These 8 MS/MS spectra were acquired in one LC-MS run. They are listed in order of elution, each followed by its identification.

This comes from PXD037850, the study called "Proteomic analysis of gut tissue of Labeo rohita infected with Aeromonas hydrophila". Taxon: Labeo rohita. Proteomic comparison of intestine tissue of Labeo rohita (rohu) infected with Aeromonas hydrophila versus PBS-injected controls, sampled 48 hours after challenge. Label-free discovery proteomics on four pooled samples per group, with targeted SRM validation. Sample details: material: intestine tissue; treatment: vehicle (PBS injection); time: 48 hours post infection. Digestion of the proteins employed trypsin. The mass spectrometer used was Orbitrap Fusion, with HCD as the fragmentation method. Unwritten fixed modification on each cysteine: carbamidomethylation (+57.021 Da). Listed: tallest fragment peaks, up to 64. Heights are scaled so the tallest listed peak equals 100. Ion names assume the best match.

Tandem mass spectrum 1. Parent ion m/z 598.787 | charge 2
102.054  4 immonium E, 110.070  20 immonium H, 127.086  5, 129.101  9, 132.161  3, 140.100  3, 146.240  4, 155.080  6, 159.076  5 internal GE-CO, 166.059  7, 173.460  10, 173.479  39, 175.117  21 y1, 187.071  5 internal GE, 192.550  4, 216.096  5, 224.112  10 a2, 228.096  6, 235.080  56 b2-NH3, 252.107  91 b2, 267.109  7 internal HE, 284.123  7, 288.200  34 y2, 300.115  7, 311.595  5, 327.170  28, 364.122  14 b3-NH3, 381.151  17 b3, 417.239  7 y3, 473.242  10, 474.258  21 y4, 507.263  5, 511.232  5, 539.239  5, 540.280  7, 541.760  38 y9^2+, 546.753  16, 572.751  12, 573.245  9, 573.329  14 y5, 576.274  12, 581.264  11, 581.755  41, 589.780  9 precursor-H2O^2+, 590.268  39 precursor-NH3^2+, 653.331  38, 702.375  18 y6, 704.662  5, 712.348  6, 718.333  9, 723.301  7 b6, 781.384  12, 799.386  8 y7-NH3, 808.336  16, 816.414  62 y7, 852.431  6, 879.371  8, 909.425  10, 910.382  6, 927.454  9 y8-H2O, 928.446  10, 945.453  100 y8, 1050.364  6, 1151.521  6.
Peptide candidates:
#1 NHENEVGELR (99%)

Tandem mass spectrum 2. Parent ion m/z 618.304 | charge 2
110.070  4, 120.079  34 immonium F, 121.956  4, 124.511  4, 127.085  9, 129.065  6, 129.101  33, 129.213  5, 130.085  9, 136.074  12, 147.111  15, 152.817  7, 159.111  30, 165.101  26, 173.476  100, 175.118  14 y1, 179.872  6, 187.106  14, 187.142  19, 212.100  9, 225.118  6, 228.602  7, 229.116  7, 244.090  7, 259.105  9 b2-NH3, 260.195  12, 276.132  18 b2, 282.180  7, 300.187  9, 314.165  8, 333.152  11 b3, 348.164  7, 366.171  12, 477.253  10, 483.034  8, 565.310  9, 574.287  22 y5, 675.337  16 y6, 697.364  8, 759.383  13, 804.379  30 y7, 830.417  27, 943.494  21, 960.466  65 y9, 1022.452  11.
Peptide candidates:
#1 FQGVETPSQSR (99%)

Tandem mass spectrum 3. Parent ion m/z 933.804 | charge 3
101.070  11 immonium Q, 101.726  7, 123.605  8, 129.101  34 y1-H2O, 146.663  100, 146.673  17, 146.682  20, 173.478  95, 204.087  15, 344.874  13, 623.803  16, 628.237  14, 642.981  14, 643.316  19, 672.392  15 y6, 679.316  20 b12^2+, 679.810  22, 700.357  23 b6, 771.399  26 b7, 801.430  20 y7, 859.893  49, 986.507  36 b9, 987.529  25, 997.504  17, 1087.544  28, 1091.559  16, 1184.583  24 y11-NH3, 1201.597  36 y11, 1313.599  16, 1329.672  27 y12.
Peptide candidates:
#1 SKDQQLANTENQLQNTNAENANLIK (90%)

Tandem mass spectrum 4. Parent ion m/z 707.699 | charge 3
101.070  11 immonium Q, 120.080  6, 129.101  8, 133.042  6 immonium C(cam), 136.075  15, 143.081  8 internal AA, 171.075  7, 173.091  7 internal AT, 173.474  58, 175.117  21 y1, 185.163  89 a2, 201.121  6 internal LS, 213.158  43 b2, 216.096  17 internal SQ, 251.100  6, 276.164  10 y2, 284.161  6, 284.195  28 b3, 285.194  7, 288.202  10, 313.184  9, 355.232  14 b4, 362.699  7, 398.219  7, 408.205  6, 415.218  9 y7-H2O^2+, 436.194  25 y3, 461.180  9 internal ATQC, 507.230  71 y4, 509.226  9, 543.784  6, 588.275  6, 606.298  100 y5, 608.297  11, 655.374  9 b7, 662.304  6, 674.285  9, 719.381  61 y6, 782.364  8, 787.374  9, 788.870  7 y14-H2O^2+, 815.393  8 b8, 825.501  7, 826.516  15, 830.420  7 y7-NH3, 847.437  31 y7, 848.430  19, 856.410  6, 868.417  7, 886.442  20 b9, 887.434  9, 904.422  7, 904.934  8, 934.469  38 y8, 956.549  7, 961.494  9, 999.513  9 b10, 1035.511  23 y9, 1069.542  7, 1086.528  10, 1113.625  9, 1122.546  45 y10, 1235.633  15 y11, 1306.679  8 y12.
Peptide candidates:
#1 VIAAATQCALSTSQLVACTR (99%)

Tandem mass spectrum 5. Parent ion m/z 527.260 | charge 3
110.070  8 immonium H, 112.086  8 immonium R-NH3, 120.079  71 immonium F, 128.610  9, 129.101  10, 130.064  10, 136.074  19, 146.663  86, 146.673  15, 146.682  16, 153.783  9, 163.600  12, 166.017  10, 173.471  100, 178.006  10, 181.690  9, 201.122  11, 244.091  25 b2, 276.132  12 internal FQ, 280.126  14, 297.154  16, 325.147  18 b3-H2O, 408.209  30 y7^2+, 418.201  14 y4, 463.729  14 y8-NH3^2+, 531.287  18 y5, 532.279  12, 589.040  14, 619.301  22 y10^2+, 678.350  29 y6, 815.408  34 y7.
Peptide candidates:
#1 ENVFFQHFIEGGR (99%)

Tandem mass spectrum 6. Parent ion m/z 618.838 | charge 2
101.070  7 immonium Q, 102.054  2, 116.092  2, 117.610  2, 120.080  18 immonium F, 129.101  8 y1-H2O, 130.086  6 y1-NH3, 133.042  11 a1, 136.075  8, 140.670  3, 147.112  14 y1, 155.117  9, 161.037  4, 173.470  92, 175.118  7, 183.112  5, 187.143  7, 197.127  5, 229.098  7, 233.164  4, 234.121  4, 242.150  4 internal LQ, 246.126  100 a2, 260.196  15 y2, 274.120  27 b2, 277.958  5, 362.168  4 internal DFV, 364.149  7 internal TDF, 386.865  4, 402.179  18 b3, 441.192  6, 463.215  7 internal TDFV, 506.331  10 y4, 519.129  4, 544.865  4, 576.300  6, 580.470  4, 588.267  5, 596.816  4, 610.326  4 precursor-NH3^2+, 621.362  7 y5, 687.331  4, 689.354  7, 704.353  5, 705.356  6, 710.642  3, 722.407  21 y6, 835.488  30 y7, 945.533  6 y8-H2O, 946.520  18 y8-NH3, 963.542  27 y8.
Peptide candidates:
#1 CLQLTDFVIK (99%)

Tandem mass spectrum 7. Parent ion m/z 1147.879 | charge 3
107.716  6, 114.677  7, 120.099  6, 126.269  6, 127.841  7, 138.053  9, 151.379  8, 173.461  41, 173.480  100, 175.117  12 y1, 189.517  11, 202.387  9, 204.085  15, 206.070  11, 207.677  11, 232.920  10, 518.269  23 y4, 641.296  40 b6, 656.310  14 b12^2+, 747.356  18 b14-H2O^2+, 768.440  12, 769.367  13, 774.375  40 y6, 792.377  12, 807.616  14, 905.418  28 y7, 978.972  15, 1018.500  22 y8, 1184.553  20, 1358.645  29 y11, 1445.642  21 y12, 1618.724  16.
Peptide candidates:
#1 FGGEHIPNSPFQVTALEGDSPDQLMQQTQNR (90%)

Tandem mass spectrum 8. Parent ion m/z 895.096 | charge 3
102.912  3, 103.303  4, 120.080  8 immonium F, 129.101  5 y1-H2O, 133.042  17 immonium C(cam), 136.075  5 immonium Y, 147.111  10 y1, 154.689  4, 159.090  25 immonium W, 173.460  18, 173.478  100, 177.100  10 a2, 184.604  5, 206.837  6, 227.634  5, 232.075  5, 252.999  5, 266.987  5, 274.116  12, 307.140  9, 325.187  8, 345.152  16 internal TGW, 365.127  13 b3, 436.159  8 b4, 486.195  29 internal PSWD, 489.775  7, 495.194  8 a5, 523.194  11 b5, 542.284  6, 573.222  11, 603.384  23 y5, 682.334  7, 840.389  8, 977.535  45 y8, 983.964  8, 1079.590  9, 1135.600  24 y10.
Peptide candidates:
#1 GFCASPSWDPVTGWGTPNYPVFLK (90%)